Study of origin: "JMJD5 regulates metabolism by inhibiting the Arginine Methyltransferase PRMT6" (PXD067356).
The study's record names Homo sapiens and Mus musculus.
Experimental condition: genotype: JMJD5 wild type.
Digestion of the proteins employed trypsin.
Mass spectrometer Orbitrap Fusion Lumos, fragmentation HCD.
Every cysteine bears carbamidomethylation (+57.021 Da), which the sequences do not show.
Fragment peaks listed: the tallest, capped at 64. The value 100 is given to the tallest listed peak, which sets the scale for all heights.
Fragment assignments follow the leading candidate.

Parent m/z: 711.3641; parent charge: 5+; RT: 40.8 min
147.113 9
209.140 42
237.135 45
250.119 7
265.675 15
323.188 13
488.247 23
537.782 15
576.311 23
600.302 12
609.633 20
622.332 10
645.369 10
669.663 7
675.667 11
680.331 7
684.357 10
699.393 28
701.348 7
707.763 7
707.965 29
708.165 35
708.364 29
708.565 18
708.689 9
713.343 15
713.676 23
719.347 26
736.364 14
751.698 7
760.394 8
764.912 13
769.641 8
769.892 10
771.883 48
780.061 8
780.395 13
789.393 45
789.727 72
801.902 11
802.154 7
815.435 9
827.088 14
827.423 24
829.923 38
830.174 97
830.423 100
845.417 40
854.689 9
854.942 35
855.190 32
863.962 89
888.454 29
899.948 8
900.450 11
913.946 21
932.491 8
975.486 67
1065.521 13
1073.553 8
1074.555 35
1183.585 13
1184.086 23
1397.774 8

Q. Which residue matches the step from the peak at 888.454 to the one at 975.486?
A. Taking the difference yields 87.032, in agreement with serine (S), residue mass 87.032.

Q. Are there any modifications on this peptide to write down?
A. The answer is no.

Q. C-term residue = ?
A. The residue is lysine (K).

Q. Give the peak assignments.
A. 147.11: y(1), 209.14: a(2), 237.14: b(2), 265.68: y(4)++, 323.19: y(5)++, 488.25: y(9)++, 537.78: y(10)++, 576.31: y(16)+++, 609.63: b(16)+++, 645.37: y(5), 675.67: b(18)+++, 699.39: y(13)++, 707.76: p-H2O^5, 707.97: p-NH3^5, 708.17: p-NH3^5 isotope, 708.36: p-NH3^5 2nd isotope, 708.57: p-NH3^5 3rd isotope, 719.35: b(19)+++, 736.36: b(13)++, 751.70: b(20)+++, 760.39: y(6), 764.91: y(14)++, 771.88: b(14)++, 789.39: b(21)+++, 789.73: b(21)+++ isotope, 815.44: y(15)++, 827.09: b(22)+++, 827.42: b(22)+++ isotope, 845.42: b(15)++, 863.96: y(16)++, 888.45: y(8), 913.95: b(16)++, 932.49: y(17)++, 975.49: y(9), 1074.56: y(10), 1183.59: b(21)++, 1184.09: b(21)++ isotope, 1397.77: y(13)

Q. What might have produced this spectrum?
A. HVLEGHDRGVNWAAFHPTMPLIVSGADDRQVK - near certain

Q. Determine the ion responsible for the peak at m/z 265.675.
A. The ion y(4)++ gives the peak at m/z 265.675; it corresponds to the last 4 residues (RQVK), charge 2+.

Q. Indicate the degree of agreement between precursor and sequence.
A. Calculated m/z 711.3642 implies an error of -0.1 ppm.

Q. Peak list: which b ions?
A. b2, b13, b14, b15, b16, b18, b19, b20, b21 and b22.

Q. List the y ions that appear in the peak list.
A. y1, y4, y5, y6, y8, y9, y10, y13, y14, y15, y16 and y17.